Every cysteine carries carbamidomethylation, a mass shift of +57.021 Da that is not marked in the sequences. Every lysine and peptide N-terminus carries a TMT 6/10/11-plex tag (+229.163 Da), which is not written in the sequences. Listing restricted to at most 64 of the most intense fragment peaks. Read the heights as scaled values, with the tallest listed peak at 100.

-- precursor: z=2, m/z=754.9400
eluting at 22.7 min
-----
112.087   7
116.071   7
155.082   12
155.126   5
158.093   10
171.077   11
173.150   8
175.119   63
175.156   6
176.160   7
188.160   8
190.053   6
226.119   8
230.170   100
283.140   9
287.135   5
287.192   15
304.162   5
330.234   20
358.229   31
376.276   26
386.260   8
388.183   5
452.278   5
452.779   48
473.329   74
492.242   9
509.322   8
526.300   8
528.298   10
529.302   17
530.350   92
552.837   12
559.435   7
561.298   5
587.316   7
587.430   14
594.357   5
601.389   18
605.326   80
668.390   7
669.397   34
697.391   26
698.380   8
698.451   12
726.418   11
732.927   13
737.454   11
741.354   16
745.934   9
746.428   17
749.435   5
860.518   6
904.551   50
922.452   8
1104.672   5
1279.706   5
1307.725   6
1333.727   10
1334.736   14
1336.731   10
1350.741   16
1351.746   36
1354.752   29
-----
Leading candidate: KTTDISTER [firm, 99%]
Formula: C58[13C]8H115N15[15N]2O22
Precursor error: +2.8 ppm
Bonds covered: 6 of 8
Precursor neutral mass: 1507.865 Da
Residues the ladder does not order: T2-D4
Assignments: 230.170 tag ion, 605.326 y5, 175.119 y1, 904.551 b4, 452.779 b4^2+, 746.428 parent-NH3^2+, 587.430 b1, 552.837 b6^2+, 158.093 y1-NH3, 745.934 parent-H2O^2+, 492.242 y4, 509.322 b5^2+, 922.452 y8, 587.316 y5-H2O, 112.087 Imm-R-NH3, 559.435 a1, 287.135 y2-NH3, 1104.672 b6, 388.183 y3-NH3, 304.162 y2, 594.357 b7-H2O^2+

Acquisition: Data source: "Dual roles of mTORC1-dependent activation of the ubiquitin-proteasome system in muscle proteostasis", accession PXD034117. The sample material stems from Mus musculus. Sample conditions: material: skeletal muscle. Digestion protease: trypsin. MS/MS acquired on Q Exactive HF.